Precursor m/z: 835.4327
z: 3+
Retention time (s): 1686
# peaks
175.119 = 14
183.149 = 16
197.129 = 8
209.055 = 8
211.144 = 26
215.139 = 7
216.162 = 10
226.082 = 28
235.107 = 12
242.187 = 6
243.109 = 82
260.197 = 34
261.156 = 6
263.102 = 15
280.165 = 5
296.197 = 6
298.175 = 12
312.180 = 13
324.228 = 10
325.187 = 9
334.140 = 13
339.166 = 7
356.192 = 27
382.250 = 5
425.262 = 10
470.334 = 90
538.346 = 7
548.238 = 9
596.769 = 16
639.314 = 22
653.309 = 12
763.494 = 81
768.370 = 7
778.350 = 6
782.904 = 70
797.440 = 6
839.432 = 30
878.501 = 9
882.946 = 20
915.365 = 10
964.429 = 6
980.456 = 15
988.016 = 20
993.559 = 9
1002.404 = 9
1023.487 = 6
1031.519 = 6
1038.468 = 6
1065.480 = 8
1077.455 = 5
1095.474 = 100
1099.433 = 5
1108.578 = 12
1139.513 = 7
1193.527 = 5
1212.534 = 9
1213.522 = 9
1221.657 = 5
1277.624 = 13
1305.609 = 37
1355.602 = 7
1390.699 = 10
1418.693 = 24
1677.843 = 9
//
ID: NQISSPISPSGSQIDDDPKLIHR
Conf.: very high, 99%
Also possible: none
Calculated monoisotopic mass: 2503.2667 Da; Explained intensity: 35%; Bond coverage: 12 of 22; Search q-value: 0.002; Species: Echinococcus multilocularis; Neutral mass: 2503.276 Da
Fragment assignments:
- y1, 175.12
- y2, 312.18
- y3, 425.26
- y4, 538.35
- y6, 763.49
- y6^2, 382.25
- y9, 1108.58
- y10, 1221.66
- y15, 1677.84
- y15^2, 839.43
- y16^2, 882.95
- y18^2, 988.02
- b2, 243.11
- b3, 356.19
- b2-17, 226.08
- b3-17, 339.17
- int. SPI-18, 280.17
- int. SPI, 298.18

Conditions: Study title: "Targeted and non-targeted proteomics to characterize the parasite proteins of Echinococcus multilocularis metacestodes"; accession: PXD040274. The sample was obtained from Echinococcus multilocularis. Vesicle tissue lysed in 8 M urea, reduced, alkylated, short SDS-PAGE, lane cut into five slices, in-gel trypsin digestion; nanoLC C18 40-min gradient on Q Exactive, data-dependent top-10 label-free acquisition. Sample conditions: material: metacestode vesicle tissue; method: nanoLC C18, Q Exactive, data-dependent label-free. Peptides were generated by digestion with trypsin. The spectra were recorded with HCD fragmentation.